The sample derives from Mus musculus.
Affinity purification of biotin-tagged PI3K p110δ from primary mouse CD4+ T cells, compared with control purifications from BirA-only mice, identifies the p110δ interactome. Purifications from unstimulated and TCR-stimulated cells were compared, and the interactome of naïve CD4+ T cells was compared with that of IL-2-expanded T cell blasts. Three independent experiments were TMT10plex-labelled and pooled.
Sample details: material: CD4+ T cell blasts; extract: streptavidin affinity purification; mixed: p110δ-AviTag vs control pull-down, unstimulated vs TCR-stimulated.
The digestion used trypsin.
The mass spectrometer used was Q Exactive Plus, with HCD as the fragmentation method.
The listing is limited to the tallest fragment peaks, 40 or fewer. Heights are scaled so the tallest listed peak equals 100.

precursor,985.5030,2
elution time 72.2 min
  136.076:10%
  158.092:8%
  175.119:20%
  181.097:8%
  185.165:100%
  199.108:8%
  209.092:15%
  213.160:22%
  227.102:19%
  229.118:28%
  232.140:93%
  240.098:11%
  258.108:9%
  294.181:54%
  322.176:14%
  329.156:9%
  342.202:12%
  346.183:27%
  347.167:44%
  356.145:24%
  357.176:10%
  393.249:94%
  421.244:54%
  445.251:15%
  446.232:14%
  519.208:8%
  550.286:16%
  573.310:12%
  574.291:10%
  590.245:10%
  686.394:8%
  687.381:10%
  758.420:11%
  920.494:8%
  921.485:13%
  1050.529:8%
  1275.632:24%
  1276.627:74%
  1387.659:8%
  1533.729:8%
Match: QPLVEQPEEYALQVNGR
ID confidence: 99%
Calculated monoisotopic mass: 1968.9905 Da
Matched intensity: 42%
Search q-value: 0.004
Measured neutral mass: 1968.991 Da
Identified fragments:
  136.076:10% <imm. Y>
  158.092:8% <y1-17>
  175.119:20% <y1>
  181.097:8% <unassigned>
  185.165:100% <unassigned>
  199.108:8% <unassigned>
  209.092:15% <b2-17>
  213.160:22% <unassigned>
  227.102:19% <unassigned>
  229.118:28% <unassigned>
  232.140:93% <y2>
  240.098:11% <unassigned>
  258.108:9% <unassigned>
  294.181:54% <unassigned>
  322.176:14% <b3-17>
  329.156:9% <y3-17>
  342.202:12% <internal-LVE>
  346.183:27% <y3>
  347.167:44% <unassigned>
  356.145:24% <internal-PEE>
  357.176:10% <internal-VEQ>
  393.249:94% <unassigned>
  421.244:54% <b4-17>
  445.251:15% <y4>
  446.232:14% <unassigned>
  519.208:8% <internal-PEEY>
  550.286:16% <b5-17>
  573.310:12% <y5>
  574.291:10% <unassigned>
  590.245:10% <internal-PEEYA>
  686.394:8% <y6>
  687.381:10% <unassigned>
  758.420:11% <unassigned>
  920.494:8% <y8>
  921.485:13% <unassigned>
  1050.529:8% <unassigned>
  1275.632:24% <y11>
  1276.627:74% <unassigned>
  1387.659:8% <unassigned>
  1533.729:8% <unassigned>